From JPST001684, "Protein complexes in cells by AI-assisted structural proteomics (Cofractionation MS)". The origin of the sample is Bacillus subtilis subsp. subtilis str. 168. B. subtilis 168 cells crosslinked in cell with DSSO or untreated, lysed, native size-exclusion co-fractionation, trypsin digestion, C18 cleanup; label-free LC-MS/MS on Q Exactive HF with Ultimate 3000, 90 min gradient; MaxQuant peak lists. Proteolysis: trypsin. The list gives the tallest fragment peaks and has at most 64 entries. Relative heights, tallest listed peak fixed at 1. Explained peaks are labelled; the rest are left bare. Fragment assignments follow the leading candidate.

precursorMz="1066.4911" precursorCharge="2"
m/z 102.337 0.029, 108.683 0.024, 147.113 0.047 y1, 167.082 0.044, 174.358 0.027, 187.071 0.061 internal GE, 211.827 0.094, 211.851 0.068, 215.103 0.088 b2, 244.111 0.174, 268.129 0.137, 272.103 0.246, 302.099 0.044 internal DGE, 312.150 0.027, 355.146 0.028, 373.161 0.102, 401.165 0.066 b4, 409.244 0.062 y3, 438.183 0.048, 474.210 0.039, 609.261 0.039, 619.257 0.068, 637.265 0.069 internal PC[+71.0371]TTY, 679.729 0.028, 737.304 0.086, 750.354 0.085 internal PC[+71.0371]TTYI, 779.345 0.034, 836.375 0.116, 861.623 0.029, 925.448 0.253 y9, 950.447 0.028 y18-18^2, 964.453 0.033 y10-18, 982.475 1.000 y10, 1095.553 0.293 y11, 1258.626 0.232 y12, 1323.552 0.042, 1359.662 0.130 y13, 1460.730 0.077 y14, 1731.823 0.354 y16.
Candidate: VDGEPC[+71.0371]TTYIGPD[-18.0106]GAGHYVK (confidence 35%) / something unlisted (confidence 65%)
Neutral mass: 2130.968 Da